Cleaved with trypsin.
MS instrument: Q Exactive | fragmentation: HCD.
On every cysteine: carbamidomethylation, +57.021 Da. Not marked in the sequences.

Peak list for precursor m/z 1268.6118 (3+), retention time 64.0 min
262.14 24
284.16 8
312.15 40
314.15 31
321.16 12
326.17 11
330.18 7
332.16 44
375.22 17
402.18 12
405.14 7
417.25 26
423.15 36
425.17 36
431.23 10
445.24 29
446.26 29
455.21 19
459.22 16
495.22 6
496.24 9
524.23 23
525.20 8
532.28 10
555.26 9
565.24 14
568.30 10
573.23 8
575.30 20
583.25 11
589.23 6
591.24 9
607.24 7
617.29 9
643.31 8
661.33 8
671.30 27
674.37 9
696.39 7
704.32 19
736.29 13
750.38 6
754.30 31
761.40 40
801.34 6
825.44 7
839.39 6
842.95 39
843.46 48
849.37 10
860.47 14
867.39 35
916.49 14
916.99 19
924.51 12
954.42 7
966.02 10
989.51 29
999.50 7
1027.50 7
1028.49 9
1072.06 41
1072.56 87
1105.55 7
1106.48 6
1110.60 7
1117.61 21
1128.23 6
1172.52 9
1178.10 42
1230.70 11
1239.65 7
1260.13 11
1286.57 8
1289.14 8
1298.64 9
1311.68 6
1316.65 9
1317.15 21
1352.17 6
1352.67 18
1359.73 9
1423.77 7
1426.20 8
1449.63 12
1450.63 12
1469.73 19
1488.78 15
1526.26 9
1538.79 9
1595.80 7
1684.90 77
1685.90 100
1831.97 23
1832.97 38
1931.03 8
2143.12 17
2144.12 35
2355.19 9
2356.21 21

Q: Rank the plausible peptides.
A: YSGDPSFISFAGGYPDPDVFPVEELKEVSVEALDK - confident

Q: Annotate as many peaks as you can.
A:
m/z 262.14: y2
m/z 312.15: PDV internal
m/z 314.15: PSF-H2O internal
m/z 326.17: PVE internal
m/z 332.16: PSF internal
m/z 375.22: y3
m/z 405.14: b4-H2O
m/z 423.15: b4
m/z 425.17: PDPD internal
m/z 445.24: PSFI internal
m/z 446.26: y4
m/z 455.21: PVEE internal
m/z 459.22: PDVF internal
m/z 524.23: PDPDV internal
m/z 532.28: PSFIS internal
m/z 568.30: PVEEL internal
m/z 575.30: y5
m/z 589.23: b6-H2O
m/z 607.24: b6
m/z 671.30: PDPDVF internal
m/z 674.37: y6
m/z 696.39: PVEELK internal
m/z 736.29: b7-H2O
m/z 754.30: b7
m/z 761.40: y7
m/z 839.39: a8
m/z 842.95: y15++
m/z 843.46: y15++ isotope
m/z 849.37: b8-H2O
m/z 860.47: y8
m/z 867.39: b8
m/z 916.49: y16++
m/z 916.99: y16++ isotope
m/z 954.42: b9
m/z 966.02: y17++
m/z 989.51: y9
m/z 1072.06: y19++
m/z 1072.56: y19++ isotope
m/z 1117.61: y10
m/z 1172.52: b11
m/z 1178.10: y21++
m/z 1230.70: y11
m/z 1286.57: b13
m/z 1316.65: y24++
m/z 1317.15: y24++ isotope
m/z 1352.17: y25++
m/z 1352.67: y25++ isotope
m/z 1359.73: y12
m/z 1449.63: b14
m/z 1450.63: b14 isotope
m/z 1488.78: y13
m/z 1684.90: y15
m/z 1685.90: y15 isotope
m/z 1831.97: y16
m/z 1832.97: y16 isotope
m/z 1931.03: y17
m/z 2143.12: y19
m/z 2144.12: y19 isotope
m/z 2355.19: y21
m/z 2356.21: y21 isotope

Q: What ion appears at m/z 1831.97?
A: For m/z 1831.97, the assignment is y16: the last 16 residues (FPVEELKEVSVEALDK), charge 1+.

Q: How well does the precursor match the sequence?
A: The m/z calculates to 1268.6120, so the error is -0.2 ppm.

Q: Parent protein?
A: Aminotransferase, class I (COPRO5265_0556, B5Y814, Coprothermobacter proteolyticus), residues 25 to 59.